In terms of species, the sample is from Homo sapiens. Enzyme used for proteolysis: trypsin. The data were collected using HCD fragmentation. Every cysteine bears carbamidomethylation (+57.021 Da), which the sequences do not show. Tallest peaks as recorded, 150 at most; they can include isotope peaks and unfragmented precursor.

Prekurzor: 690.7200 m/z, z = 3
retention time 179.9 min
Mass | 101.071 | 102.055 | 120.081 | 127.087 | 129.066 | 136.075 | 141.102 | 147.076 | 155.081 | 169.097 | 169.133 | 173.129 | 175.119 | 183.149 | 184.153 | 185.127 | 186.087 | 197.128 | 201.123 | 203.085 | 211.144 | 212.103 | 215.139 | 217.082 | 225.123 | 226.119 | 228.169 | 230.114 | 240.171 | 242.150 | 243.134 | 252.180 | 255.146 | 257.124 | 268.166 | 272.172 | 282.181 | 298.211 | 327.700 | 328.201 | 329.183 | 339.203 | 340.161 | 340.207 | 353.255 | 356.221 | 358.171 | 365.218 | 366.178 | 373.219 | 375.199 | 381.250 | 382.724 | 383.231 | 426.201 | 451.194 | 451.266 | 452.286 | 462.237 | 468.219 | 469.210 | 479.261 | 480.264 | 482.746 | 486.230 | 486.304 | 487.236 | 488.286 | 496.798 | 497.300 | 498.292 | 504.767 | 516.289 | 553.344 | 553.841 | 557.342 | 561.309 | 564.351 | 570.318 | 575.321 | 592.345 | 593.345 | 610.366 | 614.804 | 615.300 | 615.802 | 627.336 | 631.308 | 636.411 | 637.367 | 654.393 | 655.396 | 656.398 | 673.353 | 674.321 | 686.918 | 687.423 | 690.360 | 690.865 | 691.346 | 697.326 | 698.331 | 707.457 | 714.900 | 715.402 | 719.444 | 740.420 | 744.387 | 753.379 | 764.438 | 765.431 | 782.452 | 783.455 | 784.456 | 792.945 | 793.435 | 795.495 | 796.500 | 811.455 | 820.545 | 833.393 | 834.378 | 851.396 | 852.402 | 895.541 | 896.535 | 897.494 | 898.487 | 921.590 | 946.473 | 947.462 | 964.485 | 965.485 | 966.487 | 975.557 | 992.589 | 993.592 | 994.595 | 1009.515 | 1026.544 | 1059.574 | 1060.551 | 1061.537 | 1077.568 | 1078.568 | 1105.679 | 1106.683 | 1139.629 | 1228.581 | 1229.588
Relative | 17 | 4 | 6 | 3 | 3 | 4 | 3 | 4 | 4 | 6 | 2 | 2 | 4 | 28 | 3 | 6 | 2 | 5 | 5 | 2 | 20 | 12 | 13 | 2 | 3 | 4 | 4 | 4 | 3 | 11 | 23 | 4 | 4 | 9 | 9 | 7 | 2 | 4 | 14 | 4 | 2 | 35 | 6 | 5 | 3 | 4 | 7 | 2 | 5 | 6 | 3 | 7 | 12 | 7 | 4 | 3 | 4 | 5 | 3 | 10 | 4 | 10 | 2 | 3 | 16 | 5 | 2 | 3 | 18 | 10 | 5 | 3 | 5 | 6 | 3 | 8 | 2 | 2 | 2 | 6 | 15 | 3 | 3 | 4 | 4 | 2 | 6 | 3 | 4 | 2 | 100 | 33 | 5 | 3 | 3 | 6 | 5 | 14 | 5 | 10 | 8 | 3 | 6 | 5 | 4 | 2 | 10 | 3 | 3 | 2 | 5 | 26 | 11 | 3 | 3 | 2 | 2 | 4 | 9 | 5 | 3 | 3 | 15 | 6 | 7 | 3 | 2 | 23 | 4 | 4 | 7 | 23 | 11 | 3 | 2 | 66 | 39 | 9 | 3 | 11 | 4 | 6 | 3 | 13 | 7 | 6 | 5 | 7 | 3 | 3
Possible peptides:
1. AGQTQPNPGILPIQPALTPR with an M+1 precursor (prob. 0.90)
Modifications: none
Intensity explained: 73%
From protein: AP2-associated protein kinase 1 (AAK1, Q2M2I8)
Order taken from the database: A1-G2, P6-N7, P8-G9
Fragment assignments: 101.07: a2, 127.09: PG-CO internal, 129.07: b2, 141.10: PA-CO internal, 155.08: PG internal, 169.10: PA internal, 175.12: y1, 183.15: LP-CO internal, 184.15: LP-CO internal isotope, 185.13: AL internal, 186.09: GQ internal, 197.13: LT-H2O internal, 211.14: LP internal, 212.10: PN internal, 215.14: LT internal, 226.12: QP internal, 230.11: QT internal, 242.15: IQ internal, 255.15: y2-NH3, 257.12: b3, 268.17: PGI internal, 272.17: y2, 282.18: PAL internal, 327.70: y6++, 328.20: y6++ isotope, 339.20: PIQ internal, 340.16: b4-H2O, 340.21: PIQ internal isotope, 358.17: b4, 366.18: PNPG internal, 373.22: y3, 381.25: PGIL internal, 382.72: y7-H2O++, 383.23: PALT internal, 452.29: LPIQ internal, 468.22: b5-H2O, 479.26: PNPGI internal, 480.26: PNPGI internal isotope, 486.23: b5, 486.30: y4, 487.24: b5 isotope, 488.29: y9-NH3++, 496.80: y9++, 497.30: y9++ isotope, 553.34: y10++, 553.84: y10++ isotope, 557.34: y5, 592.35: PNPGIL internal, 593.35: PNPGIL internal isotope, 637.37: y6-NH3, 654.39: y6, 655.40: y6 isotope, 656.40: y6 2nd isotope, 686.92: y13++, 687.42: y13++ isotope, 697.33: b7, 698.33: b7 isotope, 764.44: y7-H2O, 765.43: y7-NH3, 782.45: y7, 783.46: y7 isotope, 784.46: y7 2nd isotope, 833.39: b9-H2O, 834.38: b9-NH3, 851.40: b9, 852.40: b9 isotope, 895.54: y8, 946.47: b10-H2O, 947.46: b10-NH3, 964.49: b10, 965.49: b10 isotope, 966.49: b10 2nd isotope, 975.56: y9-NH3, 992.59: y9, 993.59: y9 isotope, 994.60: y9 2nd isotope, 1060.55: b11-NH3, 1077.57: b11, 1078.57: b11 isotope, 1105.68: y10, 1106.68: y10 isotope